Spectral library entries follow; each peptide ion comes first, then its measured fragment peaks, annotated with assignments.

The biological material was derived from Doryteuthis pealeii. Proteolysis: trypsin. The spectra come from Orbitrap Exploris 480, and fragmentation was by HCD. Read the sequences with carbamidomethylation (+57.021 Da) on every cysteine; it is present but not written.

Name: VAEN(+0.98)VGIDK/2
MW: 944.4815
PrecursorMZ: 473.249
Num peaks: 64
101.07 22
102.05 39 E immonium
110.07 31
119.08 68
129.07 6
129.10 26 y1-H2O
130.05 4
130.09 12 y1-NH3
133.04 11
136.08 4
143.12 100 a2
145.10 10
147.11 18 y1
153.07 4
156.08 6
171.11 50 b2
173.09 5
201.09 6
210.02 4
215.14 5
226.90 5
226.92 4
227.05 11
234.09 10
240.10 6
244.13 4 y2-H2O
245.08 6
246.13 27
252.11 6
262.09 28
262.14 27 y2
266.16 11 y5++
272.12 6 int N(+0.98)VG
274.12 6
284.17 16
300.16 5 b3
316.11 10 int AEN(+0.98)
326.13 5
331.14 12
363.16 6
375.22 7 y3
383.16 7
385.21 6 int N(+0.98)VGI
398.21 8
401.17 7 int EN(+0.98)VG
415.18 4 b4
418.68 7
427.19 5
432.19 8
432.25 29 y4
482.23 7
499.26 13
531.31 22 y5
614.29 15
646.34 17 y6
724.34 4
725.33 15
742.35 8
757.37 6 y7-H2O
775.38 23 y7
836.35 7
846.42 31 y8
853.38 7
871.39 13
Posterior probability: 99%

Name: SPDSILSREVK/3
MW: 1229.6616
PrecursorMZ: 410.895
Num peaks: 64
129.10 71 y1-H2O
130.05 8
130.07 16
130.09 100 y1-NH3
132.08 19
136.08 26
141.07 8
147.11 55 y1
157.10 50 a2
159.08 13
159.09 62
170.06 32
173.13 22
175.07 10
175.11 46
185.09 31 b2
185.16 15
191.12 12
201.12 7
203.07 8
203.10 22
204.13 51
213.09 19
226.92 9
233.13 16
234.15 7
246.18 15 y2
258.14 6
259.11 27
260.14 9
261.12 7
272.18 10
272.68 8
276.16 7
277.12 7
282.11 7 b3-H2O
288.13 8
298.14 11
300.12 11 b3
301.15 12
319.16 35
345.22 15
346.22 14
381.88 14 y10+++
416.26 15
432.25 31
446.26 6
466.28 10 y8++
473.32 59
523.80 18 y9++
544.36 61
548.28 7
559.34 8
603.35 8
610.32 9
618.32 22
618.36 16 y5
691.42 13
713.43 7 y6-H2O
722.41 11
731.44 52 y6
801.41 9
844.52 10 y7
931.56 8 y8
Posterior probability: 99%

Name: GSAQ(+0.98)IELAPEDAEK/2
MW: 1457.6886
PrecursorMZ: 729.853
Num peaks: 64
153.07 5
159.08 5 int SA
165.05 15
169.13 5
171.11 6
173.09 3 int AQ(+0.98)-CO
182.08 20
197.13 9
198.09 40 b3-H2O
199.11 8 int PE-CO
201.09 23 int AQ(+0.98)
215.14 7 int Q(+0.98)I-CO
216.10 12 b3
225.12 4
226.90 5
226.92 11
227.10 7 int PE
235.14 4
243.13 12 int Q(+0.98)I
258.15 5 y2-H2O
260.20 3
270.11 4 int SAQ(+0.98)-H2O
276.16 4 y2
278.11 4
288.12 5 int SAQ(+0.98)
298.18 6
314.17 7 int AQ(+0.98)I
317.15 10 a4
327.04 24
327.13 11 b4-H2O
342.13 16 int PED
345.14 22 b4
347.19 12 y3
358.12 5
412.22 4
413.17 15 int APED
413.20 5
425.01 4
430.23 7 a5
440.21 5 b5-H2O
458.23 6 b5
462.22 13 y4
474.18 4
542.21 16 int PEDAE
569.25 4 b6-H2O
587.27 4 b6
613.24 5
670.30 8 y6-H2O
675.34 4
688.32 100 y6
759.35 53 y7
795.38 6
804.38 7
838.89 11
843.46 8
847.90 4
872.44 26 y8
954.45 7
983.47 10 y9-H2O
1001.48 33 y9
1054.55 6
1114.56 18 y10
1240.61 6
1243.61 3 y11
Posterior probability: 99%

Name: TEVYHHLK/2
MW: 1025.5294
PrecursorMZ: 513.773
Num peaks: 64
110.07 14 H immonium
126.09 3
129.10 26 y1-H2O
130.09 10 y1-NH3
136.08 6 Y immonium
140.07 5
147.11 24 y1
168.07 4
181.10 3
185.09 5
200.14 3
201.12 5
203.10 22 a2
208.11 15
209.09 3
218.15 9
223.16 2
226.12 3
226.92 6
229.12 4
231.10 23 b2
240.13 3
242.15 4
244.17 5
251.15 6
252.13 16
260.20 4 y2
275.12 4
279.15 4
280.13 5
284.09 4
285.17 3
289.19 13
297.16 3
302.10 7
323.17 9
339.20 4
342.19 6
350.18 6
351.17 5
358.21 6
368.19 15
369.18 3
385.22 3
386.21 4
386.24 4
387.19 3
397.26 10 y3
400.20 6 int VYH
407.20 7
438.19 5 int YHH
454.24 3 y7-H2O++
457.28 3
478.28 3
479.26 3
496.29 82
497.27 100
498.27 5
509.26 3
534.32 8 y4
537.26 3 int VYHH
650.34 3
697.38 7 y5
796.45 7 y6
Posterior probability: 99%

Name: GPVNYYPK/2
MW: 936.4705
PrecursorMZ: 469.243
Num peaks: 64
101.07 10
101.11 4 K immonium
102.05 6
110.07 18
120.08 6
127.09 100 a2
128.07 3
129.07 4
129.10 39 y1-H2O
130.09 19 y1-NH3
136.08 40 Y immonium
143.12 9
146.06 3
147.11 38 y1
155.08 85 b2
155.12 4
169.10 4
169.13 21 int PV-CO
173.13 4
174.05 4
187.11 4
187.14 13
197.13 6 int PV
199.18 3
201.12 4
204.13 4
214.12 16 int VN
215.14 4
226.16 24 a3
226.91 8
236.14 4 b3-H2O
243.13 3
244.17 93 y2
246.18 3
250.12 14 int NY-CO
251.15 3
254.15 7 b3
258.14 3
261.12 3 int YP
278.11 14 int NY
299.14 3
311.17 4 int PVN
319.20 3
323.17 4
332.16 3
342.17 3
351.17 3 b4-NH3
368.19 3 b4
373.21 4
377.18 16 int VNY
407.23 18 y3
413.23 4
440.73 5 y7++
441.18 11 int NYY
486.24 3
495.22 3
570.29 6 y4
649.30 3
667.31 4 y5-NH3
684.33 21 y5
724.32 4
724.40 3
783.40 20 y6
839.42 3
Posterior probability: 99%